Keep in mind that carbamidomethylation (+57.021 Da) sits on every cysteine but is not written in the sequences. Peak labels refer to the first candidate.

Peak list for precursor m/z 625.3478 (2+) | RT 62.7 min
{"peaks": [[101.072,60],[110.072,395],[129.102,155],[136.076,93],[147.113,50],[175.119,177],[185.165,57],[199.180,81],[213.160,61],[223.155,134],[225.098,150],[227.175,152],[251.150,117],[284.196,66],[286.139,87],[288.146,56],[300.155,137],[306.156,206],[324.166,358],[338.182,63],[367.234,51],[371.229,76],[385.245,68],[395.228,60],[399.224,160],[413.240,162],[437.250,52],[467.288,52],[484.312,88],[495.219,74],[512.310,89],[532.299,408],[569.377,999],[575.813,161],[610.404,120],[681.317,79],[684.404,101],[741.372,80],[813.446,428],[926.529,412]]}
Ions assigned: 175.119 y1 +R | 569.377 y5 | 684.404 y6 +D | 813.446 y7 +E | 926.529 y8 +I | 532.299 y9++ +H | 575.813 y10++ +S | 324.166 b3 +VSH | 437.250 b4 +I | 681.317 b6 +ED | 306.156 b3-H2O | 199.180 LI-CO internal | 223.155 HI-CO internal | 225.098 SH internal | 227.175 LI internal | 251.150 HI internal | 338.182 SHI internal | 495.219 HIED internal | 110.072 H immonium
What it could be:
* VSHIEDPALIR (99%)
Molecular formula: C55H92N16O17 | Monoisotopic mass: 1248.6826 Da | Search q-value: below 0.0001 | Source protein: NADH dehydrogenase [ubiquinone] 1 beta subcomplex subunit 4 (Ndufb4, Q9CQC7) | Species: Mus musculus | Residues the ladder does not order: P7-I10

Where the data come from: The sample derives from Mus musculus. Experimental condition: genotype: wild type; material: kidney; extract: integral membrane fraction (carbonate-extracted); time: adult. Enzyme used for proteolysis: trypsin.